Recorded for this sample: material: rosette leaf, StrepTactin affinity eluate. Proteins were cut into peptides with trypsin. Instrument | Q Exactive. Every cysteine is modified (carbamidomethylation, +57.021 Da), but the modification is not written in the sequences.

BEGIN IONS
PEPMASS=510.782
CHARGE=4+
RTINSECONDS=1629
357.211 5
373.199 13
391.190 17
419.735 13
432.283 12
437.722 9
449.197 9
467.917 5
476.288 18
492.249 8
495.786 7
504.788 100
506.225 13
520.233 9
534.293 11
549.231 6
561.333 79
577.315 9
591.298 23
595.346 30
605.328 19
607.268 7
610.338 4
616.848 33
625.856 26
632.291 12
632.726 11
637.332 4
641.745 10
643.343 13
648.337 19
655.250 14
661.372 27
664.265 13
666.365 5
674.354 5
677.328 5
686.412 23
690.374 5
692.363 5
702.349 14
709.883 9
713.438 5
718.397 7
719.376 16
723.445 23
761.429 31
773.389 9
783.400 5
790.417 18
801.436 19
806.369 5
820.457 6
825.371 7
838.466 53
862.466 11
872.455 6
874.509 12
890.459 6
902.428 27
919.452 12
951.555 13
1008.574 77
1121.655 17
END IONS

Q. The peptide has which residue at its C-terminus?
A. Lysine (K).

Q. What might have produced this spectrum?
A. LKEYANAEIGLDKYAITK (prob. 99%)

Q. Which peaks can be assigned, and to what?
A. 419.735 y7^2; 432.283 y4; 476.288 y8^2; 492.249 int KEYA; 495.786 y9-H2O^2; 504.788 y9^2; 534.293 b4; 561.333 y10^2; 595.346 y5; 605.328 b5; 616.848 y11-H2O^2; 625.856 y11^2; 661.372 y12^2; 702.349 b6-NH3; 709.883 y13-NH3^2; 718.397 y13^2; 719.376 b6; 723.445 y6; 773.389 b7-NH3; 790.417 b7; 820.457 y7-H2O; 838.466 y7; 902.428 b8-NH3; 919.452 b8; 951.555 y8; 1008.574 y9; 1121.655 y10

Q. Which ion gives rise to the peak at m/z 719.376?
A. m/z 719.376 is assigned as b6, that is, the first 6 residues (LKEYAN), charge 1+.

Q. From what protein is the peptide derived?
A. T-complex protein 1 subunit theta (CCT8, Q94K05), residues 426 to 443.